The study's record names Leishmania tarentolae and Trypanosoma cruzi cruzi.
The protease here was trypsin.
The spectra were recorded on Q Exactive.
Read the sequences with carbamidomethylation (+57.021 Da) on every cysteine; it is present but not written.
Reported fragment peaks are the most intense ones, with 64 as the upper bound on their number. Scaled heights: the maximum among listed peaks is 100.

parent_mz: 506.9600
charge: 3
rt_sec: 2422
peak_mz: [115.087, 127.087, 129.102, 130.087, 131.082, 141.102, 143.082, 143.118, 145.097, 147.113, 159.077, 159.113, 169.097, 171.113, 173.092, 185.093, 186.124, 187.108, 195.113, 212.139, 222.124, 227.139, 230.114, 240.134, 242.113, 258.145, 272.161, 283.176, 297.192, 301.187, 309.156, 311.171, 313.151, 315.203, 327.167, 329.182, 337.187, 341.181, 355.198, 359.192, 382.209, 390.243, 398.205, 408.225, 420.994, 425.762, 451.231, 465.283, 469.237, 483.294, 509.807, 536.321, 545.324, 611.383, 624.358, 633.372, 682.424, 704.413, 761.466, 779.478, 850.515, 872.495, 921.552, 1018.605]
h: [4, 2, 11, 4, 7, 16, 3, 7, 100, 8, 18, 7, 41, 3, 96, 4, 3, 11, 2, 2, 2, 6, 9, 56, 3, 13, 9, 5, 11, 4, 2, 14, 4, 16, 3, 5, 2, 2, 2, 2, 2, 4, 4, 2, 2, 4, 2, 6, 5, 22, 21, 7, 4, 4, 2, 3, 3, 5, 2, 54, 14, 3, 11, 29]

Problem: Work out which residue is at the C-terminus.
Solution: K, that is, lysine.

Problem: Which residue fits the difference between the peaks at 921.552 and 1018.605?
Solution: The spacing comes out at 97.053. That corresponds to proline (P), residue mass 97.053.

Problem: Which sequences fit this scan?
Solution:
1. TAVSAAPAAPAKPAPAK	0.99

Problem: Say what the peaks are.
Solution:
145.097: a2
173.092: b2
240.134: internal-AAP
779.478: y8
169.097: internal-AP
1018.605: y11
483.294: y5
509.807: y11++
159.077: internal-SA
315.203: y3
141.102: internal-AP-CO
311.171: internal-AAPA
850.515: y9
258.145: internal-AVS
921.552: y10
187.108: internal-VS
129.102: y1-H2O
297.192: y3-H2O
230.114: internal-SAA
272.161: b3
147.113: y1
131.082: internal-SA-CO
143.118: internal-AV-CO
159.113: internal-VS-CO
536.321: internal-PAAPAK
465.283: internal-PAKPA
329.182: internal-AVSA
611.383: y6
545.324: y12++
425.762: y9++
115.087: internal-AA-CO
130.087: y1-NH3
390.243: y8++
682.424: y7
327.167: internal-SAAP
143.082: internal-AA
171.113: internal-AV
337.187: internal-PAAP
624.358: y14++
341.181: b4-H2O
359.192: b4
408.225: internal-PAAPA

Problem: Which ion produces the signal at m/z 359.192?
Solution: That peak, m/z 359.192, is b4: the first 4 residues (TAVS), charge 1+.

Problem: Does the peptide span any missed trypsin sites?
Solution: No missed sites.

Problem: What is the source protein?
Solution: Dihydrolipoamide acetyltransferase component of pyruvate dehydrogenase complex (LtaPh_3627200, A0A640KUM4, Leishmania tarentolae), residues 204 to 220.